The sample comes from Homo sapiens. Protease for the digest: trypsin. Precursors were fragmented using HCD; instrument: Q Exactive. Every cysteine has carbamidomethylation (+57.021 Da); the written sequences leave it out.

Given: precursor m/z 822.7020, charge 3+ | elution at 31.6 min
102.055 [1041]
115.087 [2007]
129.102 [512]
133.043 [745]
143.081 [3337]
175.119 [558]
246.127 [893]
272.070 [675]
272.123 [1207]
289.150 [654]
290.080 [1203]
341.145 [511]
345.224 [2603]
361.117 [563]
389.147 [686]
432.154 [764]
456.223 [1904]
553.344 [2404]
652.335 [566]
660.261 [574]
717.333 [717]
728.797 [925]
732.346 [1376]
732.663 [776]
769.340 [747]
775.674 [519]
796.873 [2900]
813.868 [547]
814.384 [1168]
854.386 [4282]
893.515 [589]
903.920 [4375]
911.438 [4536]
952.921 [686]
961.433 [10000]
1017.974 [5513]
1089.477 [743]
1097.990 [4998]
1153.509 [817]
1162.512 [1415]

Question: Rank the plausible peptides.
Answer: AAECLDVDECHRVPPPCDLGR
Confidence: 99%

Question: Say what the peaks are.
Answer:
102.055,immonium E
115.087,a2
133.043,immonium C(cam)
143.081,b2
175.119,y1
272.070,int EC-H2O
272.123,b3
290.080,int EC
345.224,y3
361.117,int AEC
389.147,int CLD
432.154,b4
456.223,y8(2+)
652.335,y11(2+)
660.261,b6
717.333,y6
728.797,b12(2+)
732.346,y12(2+)
796.873,y13(2+)
814.384,y7
854.386,y14(2+)
903.920,y15(2+)
911.438,y8
952.921,y16-NH3(2+)
961.433,y16(2+)
1017.974,y17(2+)
1089.477,y18-NH3(2+)
1097.990,y18(2+)
1153.509,y19-H2O(2+)
1162.512,y19(2+)

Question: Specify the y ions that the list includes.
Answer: y1, y3, y6, y7, y8, y11, y12, y13, y14, y15, y16, y17, y18 and y19.

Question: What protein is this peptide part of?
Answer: Latent-transforming growth factor beta-binding protein 4 (LTBP4, Q8N2S1), residues 624 to 644.